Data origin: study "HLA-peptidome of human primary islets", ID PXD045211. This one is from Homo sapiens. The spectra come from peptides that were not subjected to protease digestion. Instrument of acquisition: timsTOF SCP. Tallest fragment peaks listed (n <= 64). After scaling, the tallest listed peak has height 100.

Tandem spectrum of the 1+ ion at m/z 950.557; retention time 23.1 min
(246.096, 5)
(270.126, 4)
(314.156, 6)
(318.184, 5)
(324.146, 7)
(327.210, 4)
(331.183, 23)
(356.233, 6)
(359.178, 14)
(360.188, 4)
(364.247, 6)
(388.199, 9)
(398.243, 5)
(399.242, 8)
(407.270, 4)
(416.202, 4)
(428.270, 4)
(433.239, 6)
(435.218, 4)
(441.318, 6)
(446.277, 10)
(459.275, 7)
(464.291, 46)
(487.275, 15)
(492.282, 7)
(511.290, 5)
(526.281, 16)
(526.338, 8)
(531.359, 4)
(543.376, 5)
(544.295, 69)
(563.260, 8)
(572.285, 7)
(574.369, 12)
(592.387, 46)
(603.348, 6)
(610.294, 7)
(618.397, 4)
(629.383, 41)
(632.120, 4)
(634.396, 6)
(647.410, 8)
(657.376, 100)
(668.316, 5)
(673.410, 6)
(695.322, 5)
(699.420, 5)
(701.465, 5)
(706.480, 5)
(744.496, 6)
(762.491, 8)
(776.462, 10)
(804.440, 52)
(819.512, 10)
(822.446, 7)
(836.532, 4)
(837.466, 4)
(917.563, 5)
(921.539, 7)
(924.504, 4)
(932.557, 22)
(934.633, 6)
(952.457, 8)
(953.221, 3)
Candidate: MGGIKGLFK - 0.99
Protein match: Signal recognition particle subunit SRP54 (SRP54, P61011) | Taxon: Homo sapiens | Measured neutral mass: 949.550 Da
Labelled peaks:
- y(3), 407.27
- y(4), 464.29
- y(5), 592.39
- y(7), 762.49
- y(8), 819.51
- b(3), 246.10
- b(4), 359.18
- b(5), 487.28
- b(6), 544.30
- b(7), 657.38
- b(8), 804.44
- y(4)-H2O, 446.28
- b(6)-H2O, 526.28
- a(4), 331.18
- a(5), 459.28
- a(7), 629.38
- a(8), 776.46
- parent-H2O, 932.56
- internal-GLF, 318.18
- internal-GGIK, 356.23
- b(4)+i, 360.19